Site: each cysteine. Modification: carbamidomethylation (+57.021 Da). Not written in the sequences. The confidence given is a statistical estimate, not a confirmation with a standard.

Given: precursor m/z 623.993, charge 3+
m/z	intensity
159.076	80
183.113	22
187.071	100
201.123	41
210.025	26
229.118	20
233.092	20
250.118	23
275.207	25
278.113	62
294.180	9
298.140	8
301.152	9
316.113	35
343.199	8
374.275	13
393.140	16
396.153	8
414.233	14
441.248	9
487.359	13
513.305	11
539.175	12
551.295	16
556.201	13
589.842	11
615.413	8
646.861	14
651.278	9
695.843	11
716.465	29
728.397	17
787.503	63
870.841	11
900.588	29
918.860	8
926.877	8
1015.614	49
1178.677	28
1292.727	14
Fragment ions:
275.207 → y2 +KK
374.275 → y3 +V
487.359 → y4 +L
615.413 → y5 +Q
716.465 → y6 +T
787.503 → y7 +A
900.588 → y8 +I
1015.614 → y9 +D
1178.677 → y10 +Y
589.842 → y10++
1292.727 → y11 +N
646.861 → y11++
728.397 → y12++ +Y
187.071 → b2 +GE
316.113 → b3 +E
159.076 → a2
201.123 → internal-EV-CO
229.118 → internal-EV
250.118 → internal-YN-CO
278.113 → internal-YN
301.152 → internal-ATQ
343.199 → internal-TQL
393.140 → internal-NYD
414.233 → internal-IATQ
556.201 → internal-YNYD
What it could be:
* GEEVYNYDIATQLVKK (0.99)
Modifications: none
Chemical formula: C84H132N20O28
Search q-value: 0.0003
Species: Salmo salar
Measured neutral mass: 1868.957 Da

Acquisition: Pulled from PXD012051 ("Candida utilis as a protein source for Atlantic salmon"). Species sampled: Salmo salar. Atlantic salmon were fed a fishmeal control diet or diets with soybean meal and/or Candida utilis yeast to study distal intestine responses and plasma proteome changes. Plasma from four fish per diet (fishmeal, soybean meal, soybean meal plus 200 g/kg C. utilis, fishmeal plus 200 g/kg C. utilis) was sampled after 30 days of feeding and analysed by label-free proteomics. Sample conditions: material: blood plasma. The sample was digested using trypsin. What were the spectra measured on? Q Exactive.